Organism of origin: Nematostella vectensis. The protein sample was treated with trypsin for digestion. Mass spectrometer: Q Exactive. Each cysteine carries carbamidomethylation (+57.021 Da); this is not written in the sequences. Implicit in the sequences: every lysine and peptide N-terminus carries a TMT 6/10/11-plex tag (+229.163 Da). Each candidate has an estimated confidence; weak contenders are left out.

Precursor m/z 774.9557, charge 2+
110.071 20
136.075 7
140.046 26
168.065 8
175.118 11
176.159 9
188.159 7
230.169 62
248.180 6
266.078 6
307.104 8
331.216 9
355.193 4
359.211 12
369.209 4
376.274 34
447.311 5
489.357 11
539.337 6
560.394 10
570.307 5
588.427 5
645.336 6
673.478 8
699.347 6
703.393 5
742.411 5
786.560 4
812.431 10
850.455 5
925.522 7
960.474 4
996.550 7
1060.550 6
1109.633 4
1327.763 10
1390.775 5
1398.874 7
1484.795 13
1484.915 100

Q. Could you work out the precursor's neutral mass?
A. Using (m/z − 1.00728) × 2, the mass is 1547.897 Da.

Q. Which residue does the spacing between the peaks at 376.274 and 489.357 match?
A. A gap of 113.083 fits leucine or isoleucine (L/I), residue mass 113.084.

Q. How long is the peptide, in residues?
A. 9 residues in total.

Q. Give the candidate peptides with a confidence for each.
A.
* EM(+15.99)QEIIAIK - confident, 99%

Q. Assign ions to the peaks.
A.
whole tag 230.169
a(1) 331.216
b(1) 359.211
y(1) 376.274
y(2) 489.357
y(3) 560.394
b(3)-64 570.307
y(4) 673.478
b(4)-64 699.347
y(5) 786.560
b(5)-64 812.431
b(7)-64 996.550
b(7) 1060.550
b(8)-64 1109.633